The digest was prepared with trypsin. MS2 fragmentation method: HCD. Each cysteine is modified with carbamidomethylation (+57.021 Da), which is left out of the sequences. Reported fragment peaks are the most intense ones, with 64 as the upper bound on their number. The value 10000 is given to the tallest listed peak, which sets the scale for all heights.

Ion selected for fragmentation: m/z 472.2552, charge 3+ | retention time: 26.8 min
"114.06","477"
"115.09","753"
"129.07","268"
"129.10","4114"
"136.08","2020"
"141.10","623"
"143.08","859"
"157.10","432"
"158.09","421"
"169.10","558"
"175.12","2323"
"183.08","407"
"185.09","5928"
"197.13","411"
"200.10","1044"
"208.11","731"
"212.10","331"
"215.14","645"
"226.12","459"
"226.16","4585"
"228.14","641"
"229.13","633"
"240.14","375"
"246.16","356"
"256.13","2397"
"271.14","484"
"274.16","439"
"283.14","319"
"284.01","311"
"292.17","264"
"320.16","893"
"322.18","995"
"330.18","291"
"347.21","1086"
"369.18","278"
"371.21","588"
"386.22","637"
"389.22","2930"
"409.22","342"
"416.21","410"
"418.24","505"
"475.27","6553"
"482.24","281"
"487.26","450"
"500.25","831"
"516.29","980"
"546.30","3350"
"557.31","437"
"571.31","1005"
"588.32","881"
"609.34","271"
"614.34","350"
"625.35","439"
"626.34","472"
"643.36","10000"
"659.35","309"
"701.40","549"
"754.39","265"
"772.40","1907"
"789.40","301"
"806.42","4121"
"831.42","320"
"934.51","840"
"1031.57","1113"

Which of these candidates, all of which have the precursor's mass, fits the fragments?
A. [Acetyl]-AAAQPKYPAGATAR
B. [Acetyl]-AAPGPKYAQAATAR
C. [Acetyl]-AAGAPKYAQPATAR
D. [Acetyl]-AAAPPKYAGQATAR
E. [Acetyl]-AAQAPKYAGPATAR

A; [Acetyl]-AAAQPKYPAGATAR. Totals of matched b and y ions: 17 for A, 6 for B, 9 for C, 8 for D and 14 for E.

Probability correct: 0.99
Explained peaks: {"114.06": "b1", "115.09": "internal AA-CO", "129.07": "internal AG", "136.08": "immonium Y", "141.10": "internal PA-CO", "143.08": "internal AA", "157.10": "a2", "158.09": "y1-NH3", "169.10": "internal PA", "175.12": "y1", "185.09": "b2", "200.10": "internal AQ", "226.16": "internal PK", "228.14": "a3", "229.13": "y2-NH3", "246.16": "y2", "256.13": "b3", "271.14": "internal AAQ", "292.17": "internal KY", "322.18": "y7++", "330.18": "y3-NH3", "347.21": "y3", "389.22": "internal PKY", "418.24": "y4", "475.27": "y5", "516.29": "y10++", "546.30": "y6", "557.31": "internal PKYPA", "571.31": "y11-H2O++", "609.34": "b6", "625.35": "y7-H2O", "626.34": "y7-NH3", "643.36": "y7", "754.39": "b7-H2O", "772.40": "b7", "789.40": "y8-NH3", "806.42": "y8", "934.51": "y9", "1031.57": "y10"}